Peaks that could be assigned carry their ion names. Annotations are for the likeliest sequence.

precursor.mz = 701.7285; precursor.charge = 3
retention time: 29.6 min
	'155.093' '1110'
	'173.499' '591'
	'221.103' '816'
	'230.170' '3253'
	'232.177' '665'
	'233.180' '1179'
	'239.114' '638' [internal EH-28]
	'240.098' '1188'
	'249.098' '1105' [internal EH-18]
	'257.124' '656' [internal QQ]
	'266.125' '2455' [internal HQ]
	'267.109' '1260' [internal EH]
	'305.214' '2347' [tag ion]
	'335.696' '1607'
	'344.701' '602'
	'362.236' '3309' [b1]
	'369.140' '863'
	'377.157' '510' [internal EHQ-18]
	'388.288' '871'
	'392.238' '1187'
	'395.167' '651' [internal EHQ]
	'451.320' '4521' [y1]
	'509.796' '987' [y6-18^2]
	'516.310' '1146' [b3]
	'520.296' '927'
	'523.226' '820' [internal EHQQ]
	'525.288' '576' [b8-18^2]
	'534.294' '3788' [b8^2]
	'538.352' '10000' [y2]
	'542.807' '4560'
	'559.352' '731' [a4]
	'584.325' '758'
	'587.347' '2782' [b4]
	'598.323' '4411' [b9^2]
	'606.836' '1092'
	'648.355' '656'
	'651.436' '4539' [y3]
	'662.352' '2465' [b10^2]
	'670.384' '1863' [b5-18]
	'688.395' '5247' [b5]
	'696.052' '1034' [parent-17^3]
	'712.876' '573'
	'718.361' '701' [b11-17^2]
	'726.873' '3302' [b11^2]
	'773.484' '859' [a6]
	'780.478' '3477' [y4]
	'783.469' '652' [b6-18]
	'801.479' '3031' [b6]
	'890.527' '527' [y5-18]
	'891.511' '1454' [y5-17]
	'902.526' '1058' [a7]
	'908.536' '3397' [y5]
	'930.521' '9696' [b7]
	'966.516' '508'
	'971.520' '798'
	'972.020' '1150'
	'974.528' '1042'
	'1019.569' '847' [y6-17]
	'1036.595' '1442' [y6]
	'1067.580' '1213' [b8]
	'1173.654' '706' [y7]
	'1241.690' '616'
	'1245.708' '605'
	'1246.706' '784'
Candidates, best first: {"(tmtpro)-GPGATLEHQQEISK(tmtpro)": "very high, 99%"}
Mods: a TMTpro tag on the N-terminus and a TMTpro tag on K14 | Elemental formula: C79[13C]14H153N21[15N]4O29 | Backbone bonds with an ion: 12 of 13 | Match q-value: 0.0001 | Protein match: Serine/threonine-protein kinase MRCK beta (Cdc42bpb, Q7TT49) | Measured neutral mass: 2102.164 Da | Order not shown by the fragments: P2-G3

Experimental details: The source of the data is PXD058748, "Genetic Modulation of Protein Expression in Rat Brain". The sample analysed here came from Rattus norvegicus. Recorded for this sample: material: whole brain. Proteins were subjected to digestion with trypsin. The spectra come from Orbitrap Fusion, and fragmentation was by HCD.